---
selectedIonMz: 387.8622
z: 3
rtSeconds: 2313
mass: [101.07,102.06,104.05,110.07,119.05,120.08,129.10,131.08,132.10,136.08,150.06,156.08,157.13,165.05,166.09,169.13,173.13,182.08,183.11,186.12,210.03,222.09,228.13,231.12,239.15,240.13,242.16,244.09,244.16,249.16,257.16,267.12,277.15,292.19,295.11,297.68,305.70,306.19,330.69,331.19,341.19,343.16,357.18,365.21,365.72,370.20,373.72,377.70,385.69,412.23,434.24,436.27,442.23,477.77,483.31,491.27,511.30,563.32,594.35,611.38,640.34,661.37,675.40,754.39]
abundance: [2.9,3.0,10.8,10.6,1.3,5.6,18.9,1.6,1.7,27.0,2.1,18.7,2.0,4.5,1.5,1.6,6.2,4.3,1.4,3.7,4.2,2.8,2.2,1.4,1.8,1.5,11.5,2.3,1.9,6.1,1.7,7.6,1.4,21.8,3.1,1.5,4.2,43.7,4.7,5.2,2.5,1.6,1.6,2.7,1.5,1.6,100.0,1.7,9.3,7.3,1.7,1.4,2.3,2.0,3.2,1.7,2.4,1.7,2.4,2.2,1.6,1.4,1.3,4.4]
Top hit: MYLNEVAGKH
Certainty: 99%
Mods: none | Chemical formula: C51H80N14O15S | Monoisotopic mass: 1160.5648 Da | Precursor error: -0.1 ppm | Intensity explained: 26% | Bonds covered: 7 of 9 | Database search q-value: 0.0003 | Source protein: Argininosuccinate synthase (ASS1, P00966) | Protein positions: 252-261 | Termini: one end was not made by the enzyme | Order not fixed by the main ion series: M1-Y2, G8-K9
Annotation: 102.06 = E immonium, 104.05 = M immonium, 110.07 = H immonium, 136.08 = Y immonium, 156.08 = y1+, 228.13 = VAG internal, 257.16 = AGK internal, 267.12 = a2+, 295.11 = b2+, 341.19 = y3+, 343.16 = NEV internal, 357.18 = LNE internal, 377.70 = y7++, 412.23 = y4+, 434.24 = y8++, 511.30 = y5+, 640.34 = y6+, 754.39 = y7+

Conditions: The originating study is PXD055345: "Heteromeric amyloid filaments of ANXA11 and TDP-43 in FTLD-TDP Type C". The sample originates from Homo sapiens. The sample: material: prefrontal cortex, sarkosyl-insoluble filament extract; clinical group: FTLD-TDP type C; extract: sarkosyl-insoluble, chymotrypsin digest; fraction: 3. The sample was digested using chymotrypsin. Instrument: Q Exactive Plus (fragmentation by HCD).